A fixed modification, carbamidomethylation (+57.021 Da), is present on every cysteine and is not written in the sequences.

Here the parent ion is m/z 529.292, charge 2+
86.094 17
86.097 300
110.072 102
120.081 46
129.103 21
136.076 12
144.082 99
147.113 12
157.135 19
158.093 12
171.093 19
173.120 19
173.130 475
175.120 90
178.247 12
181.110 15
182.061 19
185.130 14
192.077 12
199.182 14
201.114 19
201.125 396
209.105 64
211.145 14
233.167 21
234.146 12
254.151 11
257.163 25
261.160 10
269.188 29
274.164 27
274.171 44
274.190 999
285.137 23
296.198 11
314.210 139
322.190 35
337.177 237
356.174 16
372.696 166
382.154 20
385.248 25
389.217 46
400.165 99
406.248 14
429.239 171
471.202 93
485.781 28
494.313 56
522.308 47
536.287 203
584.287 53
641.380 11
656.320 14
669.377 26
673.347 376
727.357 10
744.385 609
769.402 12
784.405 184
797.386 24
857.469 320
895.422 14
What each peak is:
* 175.120 = y1+ +R
* 274.190 = y2+ +V
* 389.217 = y3+ +D
* 536.287 = y4+ +F
* 673.347 = y5+ +H
* 337.177 = y5++
* 744.385 = y6+ +A
* 372.696 = y6++
* 857.469 = y7+ +I
* 429.239 = y7++
* 485.781 = y8++ +L
* 201.125 = b2+ +SL
* 314.210 = b3+ +I
* 385.248 = b4+ +A
* 522.308 = b5+ +H
* 669.377 = b6+ +F
* 784.405 = b7+ +D
* 158.093 = y1-NH3+
* 257.163 = y2-NH3+
* 656.320 = y5-NH3+
* 727.357 = y6-NH3+
* 296.198 = b3-H2O+
* 173.130 = a2+
* 494.313 = a5+
* 641.380 = a6+
* 157.135 = internal-IA-CO
* 181.110 = internal-AH-CO
* 185.130 = internal-IA
* 209.105 = internal-AH
* 285.137 = internal-HF
* 322.190 = internal-IAH
* 356.174 = internal-AHF
* 400.165 = internal-HFD
* 471.202 = internal-AHFD
* 86.097 = imm(L/I)
* 110.072 = imm(H)
* 120.081 = imm(F)
Hits:
1. SLIAHFDVR, very strong
Chemical formula: C48H76N14O13
Monoisotopic mass: 1056.5716 Da
Bond coverage: 8 of 8
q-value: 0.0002
Order taken from the database: none

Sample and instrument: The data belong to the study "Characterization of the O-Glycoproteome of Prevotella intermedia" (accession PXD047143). organism=Prevotella intermedia ATCC 25611 = DSM 20706. Sample details: strain: ATCC 25611. The digesting enzyme was trypsin. The spectra were recorded on Orbitrap Fusion Lumos.